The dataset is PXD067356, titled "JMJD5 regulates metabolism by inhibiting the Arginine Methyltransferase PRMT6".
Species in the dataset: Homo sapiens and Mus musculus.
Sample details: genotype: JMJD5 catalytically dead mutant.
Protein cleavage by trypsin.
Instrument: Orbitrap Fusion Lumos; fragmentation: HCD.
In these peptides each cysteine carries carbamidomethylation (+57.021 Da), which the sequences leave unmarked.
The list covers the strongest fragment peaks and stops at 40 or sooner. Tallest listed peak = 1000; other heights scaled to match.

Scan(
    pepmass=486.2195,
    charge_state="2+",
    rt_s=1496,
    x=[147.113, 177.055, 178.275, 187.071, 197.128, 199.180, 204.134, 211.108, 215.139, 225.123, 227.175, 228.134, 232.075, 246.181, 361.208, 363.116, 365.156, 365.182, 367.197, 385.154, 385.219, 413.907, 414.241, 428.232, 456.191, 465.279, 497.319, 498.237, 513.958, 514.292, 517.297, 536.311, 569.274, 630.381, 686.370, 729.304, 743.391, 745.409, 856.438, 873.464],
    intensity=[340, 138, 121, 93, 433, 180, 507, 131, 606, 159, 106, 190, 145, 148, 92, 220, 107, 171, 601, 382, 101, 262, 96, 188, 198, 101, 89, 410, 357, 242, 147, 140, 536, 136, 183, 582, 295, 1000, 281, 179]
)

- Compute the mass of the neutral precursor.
  First m/z − 1.00728, then × 2: 970.424 Da.

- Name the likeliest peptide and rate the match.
  1. ELCAMYGK	almost certain, 99%

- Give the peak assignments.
    147.113 y1+
  204.134 y2+
  367.197 y3+
  498.237 y4+
  569.274 y5+
  729.304 y6+
  365.156 y6++
  225.123 b2-H2O+
  385.154 b3-H2O+
  456.191 b4-H2O+
  215.139 a2+
  232.075 internal CA
  363.116 internal CAM

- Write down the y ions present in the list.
  y1, y2, y3, y4, y5 and y6.